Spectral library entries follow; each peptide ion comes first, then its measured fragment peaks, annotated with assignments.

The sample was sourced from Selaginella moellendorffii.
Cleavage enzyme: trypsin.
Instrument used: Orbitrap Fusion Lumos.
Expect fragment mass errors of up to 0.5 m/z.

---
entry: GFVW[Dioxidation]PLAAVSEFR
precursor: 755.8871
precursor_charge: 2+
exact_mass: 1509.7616
peak_list:
  304.29: 4
  318.21: 4
  451.46: 3  # y3
  522.36: 19  # b4
  538.43: 17  # y4
  539.40: 3  # y4 13C
  604.58: 15  # y10++
  619.38: 4
  637.50: 13  # y5
  638.41: 4  # y5 13C
  654.11: 17  # y11++
  679.09: 4
  701.70: 3
  708.55: 18  # y6
  709.50: 4  # y6 13C
  732.52: 7  # b6
  733.47: 3  # b6 13C
  737.65: 5
  738.59: 3
  742.64: 3
  743.74: 3
  744.66: 3
  746.20: 5
  747.17: 5
  779.62: 12  # y7
  803.64: 10  # b7
  804.63: 3  # b7 13C
  874.70: 12  # b8 or y8-H2O
  875.72: 4
  892.70: 5  # y8
  973.74: 15  # b9
  974.67: 7  # b9 13C
  989.79: 100  # y9
  990.77: 36  # y9 13C
  1060.78: 4  # b10
  1189.87: 3
  1191.01: 3
  1207.86: 15  # y10
  1208.88: 7  # y10 13C
  1306.94: 3  # y11
Estimated probability: 90%